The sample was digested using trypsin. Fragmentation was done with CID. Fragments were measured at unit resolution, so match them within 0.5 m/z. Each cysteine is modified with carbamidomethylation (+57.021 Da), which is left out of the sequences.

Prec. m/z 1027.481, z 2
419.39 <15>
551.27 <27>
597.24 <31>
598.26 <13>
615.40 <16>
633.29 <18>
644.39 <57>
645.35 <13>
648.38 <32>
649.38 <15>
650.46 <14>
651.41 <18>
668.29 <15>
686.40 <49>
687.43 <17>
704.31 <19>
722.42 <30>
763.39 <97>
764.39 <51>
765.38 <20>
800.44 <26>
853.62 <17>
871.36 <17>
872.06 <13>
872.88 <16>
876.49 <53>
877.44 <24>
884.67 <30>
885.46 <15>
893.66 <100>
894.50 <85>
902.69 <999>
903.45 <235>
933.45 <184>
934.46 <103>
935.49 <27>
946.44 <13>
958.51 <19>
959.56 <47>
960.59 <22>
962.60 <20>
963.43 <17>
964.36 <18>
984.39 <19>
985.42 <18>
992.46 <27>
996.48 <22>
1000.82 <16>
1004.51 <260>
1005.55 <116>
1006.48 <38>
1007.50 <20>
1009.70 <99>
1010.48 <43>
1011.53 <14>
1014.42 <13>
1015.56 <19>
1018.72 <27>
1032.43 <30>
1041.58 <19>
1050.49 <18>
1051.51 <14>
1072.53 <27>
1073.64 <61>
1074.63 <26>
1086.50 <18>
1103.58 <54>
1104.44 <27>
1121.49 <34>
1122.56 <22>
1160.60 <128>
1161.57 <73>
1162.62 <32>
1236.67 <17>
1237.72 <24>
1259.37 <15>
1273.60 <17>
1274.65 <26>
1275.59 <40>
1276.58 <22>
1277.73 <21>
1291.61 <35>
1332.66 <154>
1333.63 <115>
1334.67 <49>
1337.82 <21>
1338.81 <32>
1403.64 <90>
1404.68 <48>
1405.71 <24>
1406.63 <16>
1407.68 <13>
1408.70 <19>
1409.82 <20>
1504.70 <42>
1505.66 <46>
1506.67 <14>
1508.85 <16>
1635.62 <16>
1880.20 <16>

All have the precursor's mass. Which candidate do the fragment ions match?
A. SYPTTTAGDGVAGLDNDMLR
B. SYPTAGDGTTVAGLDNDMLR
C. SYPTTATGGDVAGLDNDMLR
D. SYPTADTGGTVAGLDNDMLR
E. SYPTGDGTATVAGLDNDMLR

Final answer: A, SYPTTTAGDGVAGLDNDMLR. Matched b and y ions per candidate: 24 for A, 16 for B, 20 for C, 16 for D and 17 for E.

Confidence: secure, 99%
Peaks accounted for: 648.38 y5; 649.38 y5 13C; 722.42 b7; 763.39 y6; 764.39 y6 13C; 893.66 y18-H2O++; 902.69 y18++; 933.45 y8; 934.46 y8 13C; 1004.51 y9; 1005.55 y9 13C; 1032.43 b11-H2O; 1050.49 b11; 1051.51 b11 13C; 1121.49 b12; 1122.56 b12 13C; 1160.60 y11; 1274.65 b14-NH3; 1275.59 y12; 1276.58 y12 13C; 1291.61 b14; 1332.66 y13; 1333.63 y13 13C; 1403.64 y14; 1404.68 y14 13C; 1504.70 y15; 1505.66 y15 13C